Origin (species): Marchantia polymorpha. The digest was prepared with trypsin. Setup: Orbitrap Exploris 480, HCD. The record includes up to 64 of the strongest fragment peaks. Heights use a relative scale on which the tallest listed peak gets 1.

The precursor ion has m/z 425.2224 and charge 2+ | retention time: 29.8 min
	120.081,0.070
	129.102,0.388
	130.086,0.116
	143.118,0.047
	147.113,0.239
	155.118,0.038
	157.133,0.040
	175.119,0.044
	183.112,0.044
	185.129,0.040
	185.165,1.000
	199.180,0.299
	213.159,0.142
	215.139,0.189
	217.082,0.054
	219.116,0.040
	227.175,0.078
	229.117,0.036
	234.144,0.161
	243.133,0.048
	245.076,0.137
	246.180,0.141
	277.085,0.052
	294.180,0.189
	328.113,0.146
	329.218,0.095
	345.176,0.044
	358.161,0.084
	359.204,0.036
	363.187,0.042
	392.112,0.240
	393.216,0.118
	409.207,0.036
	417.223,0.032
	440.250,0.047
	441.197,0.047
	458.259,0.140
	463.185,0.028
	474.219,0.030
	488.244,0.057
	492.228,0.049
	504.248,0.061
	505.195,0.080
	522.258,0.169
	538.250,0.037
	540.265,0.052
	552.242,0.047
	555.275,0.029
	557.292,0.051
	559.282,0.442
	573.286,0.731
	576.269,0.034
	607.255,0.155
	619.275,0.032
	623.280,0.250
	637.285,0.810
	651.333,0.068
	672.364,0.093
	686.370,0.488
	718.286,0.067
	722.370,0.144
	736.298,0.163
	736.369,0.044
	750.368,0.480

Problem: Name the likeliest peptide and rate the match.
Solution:
1) VLDEM(+15.99)VK: confident, 99%

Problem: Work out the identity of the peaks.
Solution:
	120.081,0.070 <unassigned>
	129.102,0.388 <y1-H2O>
	130.086,0.116 <y1-NH3>
	143.118,0.047 <unassigned>
	147.113,0.239 <y1>
	155.118,0.038 <unassigned>
	157.133,0.040 <unassigned>
	175.119,0.044 <unassigned>
	183.112,0.044 <unassigned>
	185.129,0.040 <unassigned>
	185.165,1.000 <a2>
	199.180,0.299 <unassigned>
	213.159,0.142 <b2>
	215.139,0.189 <unassigned>
	217.082,0.054 <unassigned>
	219.116,0.040 <unassigned>
	227.175,0.078 <unassigned>
	229.117,0.036 <unassigned>
	234.144,0.161 <unassigned>
	243.133,0.048 <unassigned>
	245.076,0.137 <unassigned>
	246.180,0.141 <y2>
	277.085,0.052 <unassigned>
	294.180,0.189 <unassigned>
	328.113,0.146 <unassigned>
	329.218,0.095 <y3-CH4SO>
	345.176,0.044 <unassigned>
	358.161,0.084 <int LDE>
	359.204,0.036 <unassigned>
	363.187,0.042 <unassigned>
	392.112,0.240 <int DEM(+15.99)>
	393.216,0.118 <y3>
	409.207,0.036 <unassigned>
	417.223,0.032 <unassigned>
	440.250,0.047 <unassigned>
	441.197,0.047 <unassigned>
	458.259,0.140 <y4-CH4SO>
	463.185,0.028 <unassigned>
	474.219,0.030 <unassigned>
	488.244,0.057 <unassigned>
	492.228,0.049 <unassigned>
	504.248,0.061 <y4-H2O>
	505.195,0.080 <int LDEM(+15.99)>
	522.258,0.169 <y4>
	538.250,0.037 <unassigned>
	540.265,0.052 <b5-CH4SO>
	552.242,0.047 <unassigned>
	555.275,0.029 <unassigned>
	557.292,0.051 <unassigned>
	559.282,0.442 <unassigned>
	573.286,0.731 <y5-CH4SO>
	576.269,0.034 <unassigned>
	607.255,0.155 <unassigned>
	619.275,0.032 <y5-H2O>
	623.280,0.250 <unassigned>
	637.285,0.810 <y5>
	651.333,0.068 <unassigned>
	672.364,0.093 <unassigned>
	686.370,0.488 <y6-CH4SO>
	718.286,0.067 <unassigned>
	722.370,0.144 <unassigned>
	736.298,0.163 <unassigned>
	736.369,0.044 <unassigned>
	750.368,0.480 <y6>
Apparently also in the isolation window: KALEDFK, 2+, precursor 425.74. Ions: y2 at 294.180, y3 at 409.207, y4 at 538.250, b5 at 557.292, y5 at 651.333, y6 at 722.370